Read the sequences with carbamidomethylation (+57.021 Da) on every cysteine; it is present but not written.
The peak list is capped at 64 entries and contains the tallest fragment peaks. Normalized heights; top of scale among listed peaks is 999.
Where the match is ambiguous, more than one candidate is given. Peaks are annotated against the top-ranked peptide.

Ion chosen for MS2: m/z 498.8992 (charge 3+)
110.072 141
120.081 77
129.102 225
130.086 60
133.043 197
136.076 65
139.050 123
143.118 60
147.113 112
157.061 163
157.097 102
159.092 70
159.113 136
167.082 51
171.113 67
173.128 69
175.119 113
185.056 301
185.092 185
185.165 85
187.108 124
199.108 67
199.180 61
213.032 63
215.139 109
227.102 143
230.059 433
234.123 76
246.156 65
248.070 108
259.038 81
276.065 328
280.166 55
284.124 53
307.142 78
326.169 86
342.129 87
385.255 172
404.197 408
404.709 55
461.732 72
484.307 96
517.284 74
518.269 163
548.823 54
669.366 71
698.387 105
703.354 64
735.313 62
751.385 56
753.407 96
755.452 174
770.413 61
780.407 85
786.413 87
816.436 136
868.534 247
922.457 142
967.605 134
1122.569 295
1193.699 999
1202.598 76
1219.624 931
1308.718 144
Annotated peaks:
147.113 → y1
307.142 → y2
404.197 → y3
517.284 → y4
751.385 → y6
404.709 → y7^2
922.457 → y8
461.732 → y8^2
518.269 → y9^2
1122.569 → y10
1219.624 → y11
276.065 → b2
129.102 → y1-18
130.086 → y1-17
1202.598 → y11-17
133.043 → a1
248.070 → a2
110.072 → imm H
First choice: CDPSINGPHLPCK
Confidence in the match: 0.99
Elemental formula: C62H99N19O20S2
Theoretical neutral mass: 1493.6755 Da
Error: +0.2 ppm
Intensity explained: 37%
Backbone bonds with an ion: 10 of 12
Observed mass: 1493.676 Da

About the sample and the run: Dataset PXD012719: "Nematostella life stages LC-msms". Species of origin: Nematostella vectensis. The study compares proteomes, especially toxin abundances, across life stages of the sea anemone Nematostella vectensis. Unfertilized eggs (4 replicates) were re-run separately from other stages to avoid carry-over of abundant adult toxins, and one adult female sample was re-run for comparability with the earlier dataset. Protease used: trypsin. Instrument: Q Exactive. Fragments with a clear isotope pattern were recalculated as singly charged ions.